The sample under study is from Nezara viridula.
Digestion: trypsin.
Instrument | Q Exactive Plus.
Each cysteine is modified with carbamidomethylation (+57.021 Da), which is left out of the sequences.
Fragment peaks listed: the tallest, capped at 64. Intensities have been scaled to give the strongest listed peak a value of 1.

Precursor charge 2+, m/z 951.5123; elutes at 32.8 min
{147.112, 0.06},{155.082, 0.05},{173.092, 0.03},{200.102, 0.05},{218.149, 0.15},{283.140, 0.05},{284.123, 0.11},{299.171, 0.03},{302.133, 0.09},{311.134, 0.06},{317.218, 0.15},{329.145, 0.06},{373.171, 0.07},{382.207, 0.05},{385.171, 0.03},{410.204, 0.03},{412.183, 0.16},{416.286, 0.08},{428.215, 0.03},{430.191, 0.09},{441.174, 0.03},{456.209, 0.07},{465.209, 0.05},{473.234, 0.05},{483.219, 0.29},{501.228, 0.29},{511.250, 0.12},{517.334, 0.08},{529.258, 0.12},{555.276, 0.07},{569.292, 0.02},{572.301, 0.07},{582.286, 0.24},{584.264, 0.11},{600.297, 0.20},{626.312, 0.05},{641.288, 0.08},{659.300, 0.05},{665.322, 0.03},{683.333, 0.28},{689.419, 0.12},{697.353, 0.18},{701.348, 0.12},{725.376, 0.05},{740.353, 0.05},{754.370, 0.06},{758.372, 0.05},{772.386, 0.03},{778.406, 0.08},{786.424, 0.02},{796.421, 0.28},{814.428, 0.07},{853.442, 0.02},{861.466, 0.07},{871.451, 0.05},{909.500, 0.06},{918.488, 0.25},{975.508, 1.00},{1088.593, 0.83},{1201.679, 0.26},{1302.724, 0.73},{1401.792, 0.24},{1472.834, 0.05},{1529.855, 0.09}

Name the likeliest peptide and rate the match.
ATEAGAVTIIGGGDTATVVAK
Est. probability: 99%

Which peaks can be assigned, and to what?
147.112,y1+
218.149,y2+
317.218,y3+
416.286,y4+
517.334,y5+
689.419,y7+
861.466,y9+
918.488,y10+
975.508,y11+
1088.593,y12+
1201.679,y13+
1302.724,y14+
1401.792,y15+
1472.834,y16+
1529.855,y17+
173.092,b2+
302.133,b3+
373.171,b4+
430.191,b5+
501.228,b6+
600.297,b7+
701.348,b8+
814.428,b9+
155.082,b2-H2O+
284.123,b3-H2O+
412.183,b5-H2O+
483.219,b6-H2O+
582.286,b7-H2O+
683.333,b8-H2O+
796.421,b9-H2O+
909.500,b10-H2O+
473.234,a6+
572.301,a7+
200.102,internal AGA
299.171,internal AGAV
329.145,internal EAGA

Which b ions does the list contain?
b2, b3, b4, b5, b6, b7, b8 and b9.